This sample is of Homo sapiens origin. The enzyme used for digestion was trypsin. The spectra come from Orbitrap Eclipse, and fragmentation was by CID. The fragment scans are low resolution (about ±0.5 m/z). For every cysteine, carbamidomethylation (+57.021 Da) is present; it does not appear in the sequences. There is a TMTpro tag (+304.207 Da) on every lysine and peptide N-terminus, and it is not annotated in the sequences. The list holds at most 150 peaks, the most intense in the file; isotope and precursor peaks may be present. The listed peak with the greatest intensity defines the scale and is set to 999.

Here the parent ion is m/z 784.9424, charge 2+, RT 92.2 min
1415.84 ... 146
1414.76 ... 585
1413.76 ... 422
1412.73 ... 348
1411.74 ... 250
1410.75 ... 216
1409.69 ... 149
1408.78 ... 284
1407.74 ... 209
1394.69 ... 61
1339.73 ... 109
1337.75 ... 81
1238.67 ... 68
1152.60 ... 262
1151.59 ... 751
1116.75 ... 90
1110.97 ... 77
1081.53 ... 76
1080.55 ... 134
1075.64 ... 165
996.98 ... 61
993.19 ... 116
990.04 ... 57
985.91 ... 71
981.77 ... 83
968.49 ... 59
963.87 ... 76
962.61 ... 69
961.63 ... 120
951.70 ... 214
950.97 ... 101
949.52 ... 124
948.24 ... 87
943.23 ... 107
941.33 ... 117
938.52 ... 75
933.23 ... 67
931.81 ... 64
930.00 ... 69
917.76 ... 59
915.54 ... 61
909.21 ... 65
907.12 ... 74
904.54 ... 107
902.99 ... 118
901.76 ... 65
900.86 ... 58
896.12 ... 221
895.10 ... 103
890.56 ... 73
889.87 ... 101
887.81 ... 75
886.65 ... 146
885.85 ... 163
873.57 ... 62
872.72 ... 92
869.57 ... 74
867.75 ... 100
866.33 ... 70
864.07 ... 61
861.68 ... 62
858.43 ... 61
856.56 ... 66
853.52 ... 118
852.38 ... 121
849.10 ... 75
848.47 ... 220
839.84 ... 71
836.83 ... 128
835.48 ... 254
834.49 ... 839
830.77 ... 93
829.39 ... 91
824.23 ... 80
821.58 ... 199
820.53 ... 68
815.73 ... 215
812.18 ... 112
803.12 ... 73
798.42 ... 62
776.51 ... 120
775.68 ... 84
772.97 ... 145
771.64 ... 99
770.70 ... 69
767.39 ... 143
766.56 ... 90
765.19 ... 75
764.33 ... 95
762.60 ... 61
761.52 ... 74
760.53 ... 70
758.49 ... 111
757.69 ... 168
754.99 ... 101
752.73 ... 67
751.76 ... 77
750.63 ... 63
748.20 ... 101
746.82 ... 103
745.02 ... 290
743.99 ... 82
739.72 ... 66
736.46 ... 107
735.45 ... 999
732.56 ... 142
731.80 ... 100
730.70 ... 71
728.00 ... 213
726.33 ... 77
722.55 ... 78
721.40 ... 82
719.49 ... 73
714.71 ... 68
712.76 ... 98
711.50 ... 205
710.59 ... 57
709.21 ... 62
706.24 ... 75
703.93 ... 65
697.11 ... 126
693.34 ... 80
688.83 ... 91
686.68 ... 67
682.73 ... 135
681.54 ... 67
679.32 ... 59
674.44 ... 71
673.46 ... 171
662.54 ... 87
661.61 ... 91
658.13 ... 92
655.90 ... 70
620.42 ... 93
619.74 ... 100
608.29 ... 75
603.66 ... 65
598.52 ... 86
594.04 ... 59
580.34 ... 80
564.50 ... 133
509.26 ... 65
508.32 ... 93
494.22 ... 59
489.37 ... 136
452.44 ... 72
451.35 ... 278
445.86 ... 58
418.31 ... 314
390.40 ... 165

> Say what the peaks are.
494.22 y4, 608.29 y5 +N, 721.40 y6 +L, 834.49 y7 +I, 949.52 y8 +D, 1080.55 y9 +M, 1151.59 y10 +A, 418.31 b1 +I, 489.37 b2 +A, 620.42 b3 +M, 735.45 b4 +D, 848.47 b5 +I, 961.63 b6 +L, 1075.64 b7 +N, 1238.67 b8 +Y, 1337.75 b9 +V, 1394.69 b10 +G, 390.40 a1, 820.53 a5, 736.46 b4 isotope, 835.48 y7 isotope, 962.61 b6 isotope, 1081.53 y9 isotope, 1152.60 y10 isotope

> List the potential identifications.
IAMDILNYVGR (0.99)